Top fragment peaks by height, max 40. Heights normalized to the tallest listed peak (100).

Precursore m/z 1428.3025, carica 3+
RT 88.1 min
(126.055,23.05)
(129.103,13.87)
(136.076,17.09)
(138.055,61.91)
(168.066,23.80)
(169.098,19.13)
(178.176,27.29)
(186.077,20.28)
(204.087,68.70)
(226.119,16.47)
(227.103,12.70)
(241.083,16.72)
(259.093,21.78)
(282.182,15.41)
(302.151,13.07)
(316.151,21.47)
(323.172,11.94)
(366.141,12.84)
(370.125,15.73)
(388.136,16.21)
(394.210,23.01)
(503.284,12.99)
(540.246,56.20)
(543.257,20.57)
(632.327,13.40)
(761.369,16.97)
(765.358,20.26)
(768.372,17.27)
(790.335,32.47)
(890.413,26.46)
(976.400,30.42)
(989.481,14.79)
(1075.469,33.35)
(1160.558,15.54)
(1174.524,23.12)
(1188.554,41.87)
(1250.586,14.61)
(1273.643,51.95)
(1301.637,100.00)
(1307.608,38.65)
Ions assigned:
* 503.284 = y4
* 632.327 = y5 +E
* 761.369 = y6 +E
* 890.413 = y7 +E
* 989.481 = y8 +V
* 790.335 = b7
* 976.400 = b9 +GE
* 1075.469 = b10 +V
* 1188.554 = b11 +L
* 1301.637 = b12 +L
* 129.103 = y1-H2O
* 1160.558 = a11
* 1273.643 = a12
* 282.182 = int LPA
* 370.125 = int EEE-H2O
* 388.136 = int EEE
* 136.076 = Y immonium
Candidate: RGMQAMDGEVLLPALYEEEEEEEEEEEEVEEEQVEK [strong]
Error: +9.1 ppm; Share of listed intensity explained: 44%; Source protein: Coiled-coil domain containing 136 (Ccdc136, E9QP94); Precursor neutral mass: 4281.886 Da

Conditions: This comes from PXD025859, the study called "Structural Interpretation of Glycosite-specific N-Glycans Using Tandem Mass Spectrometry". Proteolysis was carried out with trypsin. Acquisition details: instrument Orbitrap Fusion Lumos, fragmentation HCD.